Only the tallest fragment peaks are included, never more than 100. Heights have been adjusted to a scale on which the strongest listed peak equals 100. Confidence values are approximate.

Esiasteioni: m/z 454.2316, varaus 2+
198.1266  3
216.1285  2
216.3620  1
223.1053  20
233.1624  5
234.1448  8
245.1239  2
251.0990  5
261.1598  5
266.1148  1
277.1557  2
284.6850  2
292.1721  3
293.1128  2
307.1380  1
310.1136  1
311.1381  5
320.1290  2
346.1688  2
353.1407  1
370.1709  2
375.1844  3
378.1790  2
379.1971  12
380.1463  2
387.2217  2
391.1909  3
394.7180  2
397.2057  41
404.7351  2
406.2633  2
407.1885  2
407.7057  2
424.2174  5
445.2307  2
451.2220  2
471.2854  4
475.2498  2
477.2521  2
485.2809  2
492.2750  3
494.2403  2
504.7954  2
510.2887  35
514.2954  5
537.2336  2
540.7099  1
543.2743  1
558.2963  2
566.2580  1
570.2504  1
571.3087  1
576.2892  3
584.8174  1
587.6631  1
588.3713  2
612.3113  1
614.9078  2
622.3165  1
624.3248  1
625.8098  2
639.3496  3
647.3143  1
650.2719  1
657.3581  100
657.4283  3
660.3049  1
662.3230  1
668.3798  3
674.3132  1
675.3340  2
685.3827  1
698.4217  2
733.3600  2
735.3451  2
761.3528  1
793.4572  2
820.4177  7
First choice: SYFIYSK (tentative, 50%) or SYFLYSK (tentative, 50%)
The I/L forms fit the peaks equally well.
Neutral mass: 906.449 Da
Labelled peaks under the best match:
m/z 223.1053: a2+
m/z 233.1624: int FI-CO
m/z 234.1448: y2+
m/z 251.0990: b2+
m/z 261.1598: int FI
m/z 311.1381: int YF
m/z 370.1709: a3+
m/z 379.1971: y3-H2O+
m/z 397.2057: y3+
m/z 424.2174: int YFI
m/z 492.2750: y4-H2O+
m/z 510.2887: y4+
m/z 639.3496: y5-H2O+
m/z 657.3581: y5+
m/z 674.3132: b5+
m/z 761.3528: b6+
m/z 820.4177: y6+

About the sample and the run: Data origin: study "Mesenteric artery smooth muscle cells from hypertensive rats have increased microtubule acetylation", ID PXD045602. The biological material was derived from Rattus norvegicus. Conditions of this sample: material: mesenteric artery; extract: anti-acetylated tubulin immunoprecipitation, trypsin and Glu-C digest. Digestion of the proteins employed trypsin. Tandem mass spectra were obtained on timsTOF Pro. Multiply charged fragments may be listed at their singly charged m/z, since the data were charge-deconvoluted.